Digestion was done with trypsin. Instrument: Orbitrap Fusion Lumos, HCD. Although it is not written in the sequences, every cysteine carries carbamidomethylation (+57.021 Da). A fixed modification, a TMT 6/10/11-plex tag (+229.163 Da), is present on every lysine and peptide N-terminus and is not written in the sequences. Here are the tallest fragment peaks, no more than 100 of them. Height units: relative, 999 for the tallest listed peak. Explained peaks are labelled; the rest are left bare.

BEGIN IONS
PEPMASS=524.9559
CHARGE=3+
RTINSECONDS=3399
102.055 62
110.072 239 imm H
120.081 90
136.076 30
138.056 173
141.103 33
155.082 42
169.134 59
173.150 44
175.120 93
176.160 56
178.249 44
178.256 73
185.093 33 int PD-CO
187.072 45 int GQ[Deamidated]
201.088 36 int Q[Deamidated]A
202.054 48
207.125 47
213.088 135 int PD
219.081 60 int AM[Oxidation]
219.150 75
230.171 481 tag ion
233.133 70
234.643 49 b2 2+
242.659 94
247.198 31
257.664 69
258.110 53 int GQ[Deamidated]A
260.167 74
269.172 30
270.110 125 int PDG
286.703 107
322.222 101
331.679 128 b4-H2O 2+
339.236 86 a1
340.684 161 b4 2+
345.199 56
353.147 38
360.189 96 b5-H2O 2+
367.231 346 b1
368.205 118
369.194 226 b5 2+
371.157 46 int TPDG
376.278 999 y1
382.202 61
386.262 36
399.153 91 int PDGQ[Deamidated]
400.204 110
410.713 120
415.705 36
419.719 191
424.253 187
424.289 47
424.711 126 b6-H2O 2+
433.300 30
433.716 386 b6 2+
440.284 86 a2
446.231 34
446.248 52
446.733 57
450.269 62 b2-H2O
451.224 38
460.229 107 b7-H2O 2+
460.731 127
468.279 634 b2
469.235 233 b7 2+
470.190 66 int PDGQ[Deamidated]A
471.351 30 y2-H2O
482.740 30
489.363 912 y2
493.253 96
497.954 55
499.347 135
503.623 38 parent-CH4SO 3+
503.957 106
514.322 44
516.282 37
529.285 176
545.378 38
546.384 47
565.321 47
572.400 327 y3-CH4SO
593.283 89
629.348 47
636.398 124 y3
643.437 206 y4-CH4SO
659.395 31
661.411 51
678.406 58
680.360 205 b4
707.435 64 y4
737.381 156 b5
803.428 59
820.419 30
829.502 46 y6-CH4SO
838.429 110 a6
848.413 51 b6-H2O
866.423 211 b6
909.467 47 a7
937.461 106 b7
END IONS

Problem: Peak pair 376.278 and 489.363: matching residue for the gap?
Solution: The two peaks differ by 113.085; this matches leucine or isoleucine (L/I), residue mass 113.084.

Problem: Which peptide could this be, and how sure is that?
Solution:
1. HTPDGQ[Deamidated]AM[Oxidation]LK [99%]

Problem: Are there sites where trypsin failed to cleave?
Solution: Missed cleavages: none.

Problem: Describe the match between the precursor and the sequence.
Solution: We calculate m/z 524.9534, so the error is +4.8 ppm.